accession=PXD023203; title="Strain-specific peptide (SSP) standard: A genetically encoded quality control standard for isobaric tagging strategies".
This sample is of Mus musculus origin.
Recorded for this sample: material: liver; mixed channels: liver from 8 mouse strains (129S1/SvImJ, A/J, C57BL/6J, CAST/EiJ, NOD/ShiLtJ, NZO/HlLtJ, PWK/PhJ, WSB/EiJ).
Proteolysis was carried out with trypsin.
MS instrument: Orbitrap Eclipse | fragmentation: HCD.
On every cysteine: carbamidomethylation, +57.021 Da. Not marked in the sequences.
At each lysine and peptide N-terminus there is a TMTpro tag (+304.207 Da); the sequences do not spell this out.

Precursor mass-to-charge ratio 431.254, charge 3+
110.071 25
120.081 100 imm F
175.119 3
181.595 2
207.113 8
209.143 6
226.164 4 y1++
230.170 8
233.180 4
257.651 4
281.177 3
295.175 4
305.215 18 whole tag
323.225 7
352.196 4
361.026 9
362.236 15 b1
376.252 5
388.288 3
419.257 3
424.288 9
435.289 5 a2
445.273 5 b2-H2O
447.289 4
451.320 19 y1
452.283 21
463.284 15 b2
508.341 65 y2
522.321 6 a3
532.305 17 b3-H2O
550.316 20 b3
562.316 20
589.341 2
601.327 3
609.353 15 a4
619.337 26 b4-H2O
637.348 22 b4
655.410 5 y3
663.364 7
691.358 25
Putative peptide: GTSSFGK
Confidence: 99%
Molecular formula: C45[13C]14H96N10[15N]4O17
Matched intensity: 65%
Protein: Large ribosomal subunit protein eL37 (Rpl37, Q9D823)
Protein positions: 4-10
Taxon: Mus musculus
Neutral mass: 1290.740 Da